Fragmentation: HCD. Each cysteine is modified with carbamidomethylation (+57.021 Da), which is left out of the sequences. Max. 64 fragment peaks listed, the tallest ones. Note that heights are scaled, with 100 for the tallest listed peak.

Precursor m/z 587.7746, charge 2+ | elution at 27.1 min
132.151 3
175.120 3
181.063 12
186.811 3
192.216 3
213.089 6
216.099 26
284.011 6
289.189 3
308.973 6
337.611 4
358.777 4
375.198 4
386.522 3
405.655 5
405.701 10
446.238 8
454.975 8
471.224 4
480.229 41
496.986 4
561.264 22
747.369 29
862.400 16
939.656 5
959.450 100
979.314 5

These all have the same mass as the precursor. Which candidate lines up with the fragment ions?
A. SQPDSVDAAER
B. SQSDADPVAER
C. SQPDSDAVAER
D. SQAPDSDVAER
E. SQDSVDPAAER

It's A: SQPDSVDAAER. Compare the matched b and y ions: 9 for A, 5 for B, 7 for C, 5 for D and 6 for E.

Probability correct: 99%
Peak identities: 175.120 y1 | 375.198 y3 | 446.238 y4 | 561.264 y5 | 747.369 y7 | 862.400 y8 | 959.450 y9 | 480.229 y9 2+ | 216.099 b2 | 471.224 y9-H2O 2+ | 213.089 PD internal